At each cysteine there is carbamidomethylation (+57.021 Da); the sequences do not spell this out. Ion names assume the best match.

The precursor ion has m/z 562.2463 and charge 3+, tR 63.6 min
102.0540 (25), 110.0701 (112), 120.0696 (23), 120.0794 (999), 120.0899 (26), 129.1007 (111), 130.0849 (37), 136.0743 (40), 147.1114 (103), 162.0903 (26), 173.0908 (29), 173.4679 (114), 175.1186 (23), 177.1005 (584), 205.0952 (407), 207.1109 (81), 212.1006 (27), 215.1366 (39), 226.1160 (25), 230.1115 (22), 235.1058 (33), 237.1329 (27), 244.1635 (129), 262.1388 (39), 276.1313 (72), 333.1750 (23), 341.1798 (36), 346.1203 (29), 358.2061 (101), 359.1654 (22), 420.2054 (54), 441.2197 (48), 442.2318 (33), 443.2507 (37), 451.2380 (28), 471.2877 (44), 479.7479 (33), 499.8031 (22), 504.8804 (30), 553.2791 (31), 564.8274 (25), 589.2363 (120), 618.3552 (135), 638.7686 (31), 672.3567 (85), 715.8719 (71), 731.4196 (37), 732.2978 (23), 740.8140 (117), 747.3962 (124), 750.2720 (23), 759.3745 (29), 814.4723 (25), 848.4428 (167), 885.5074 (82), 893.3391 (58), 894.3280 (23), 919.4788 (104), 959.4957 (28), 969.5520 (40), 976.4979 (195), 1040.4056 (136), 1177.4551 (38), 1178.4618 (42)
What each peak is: 147.1114 = y(1) +K, 262.1388 = y(2) +D, 333.1750 = y(3) +A, 420.2054 = y(4) +S, 893.3391 = y(8), 1040.4056 = y(9) +F, 1177.4551 = y(10) +H, 589.2363 = y(10)++, 638.7686 = y(11)++ +V, 740.8140 = y(13)++ +GF, 205.0952 = b(2) +GF, 129.1007 = y(1)-H2O, 130.0849 = y(1)-NH3, 732.2978 = y(13)-NH3++, 177.1005 = a(2), 237.1329 = int VH, 441.2197 = int GFVH, 102.0540 = imm. E, 110.0701 = imm. H, 120.0794 = imm. F, 1178.4618 = y(10) iso1
Ranking: {"GFGFVHFEDNDSADK": 0.99}
Modifications: none | Elemental formula: C75H101N19O26 | Explained intensity: 57% | Backbone bonds with an ion: 9 of 14 | From protein: Heterogeneous nuclear ribonucleo A0-like protein (ROHU_005512, A0A498N148) | Residues: 138-152 | Taxon: Labeo rohita | Observed mass: 1683.717 Da | Order not shown by the fragments: G1-F2, G3-F4, E8-D11

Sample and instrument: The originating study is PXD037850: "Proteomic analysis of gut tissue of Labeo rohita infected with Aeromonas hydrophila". The sample was taken from Labeo rohita. Recorded for this sample: material: intestine tissue; treatment: vehicle (PBS injection); time: 48 hours post infection. Protease used: trypsin. Spectra were acquired by HCD fragmentation; the instrument was Orbitrap Fusion.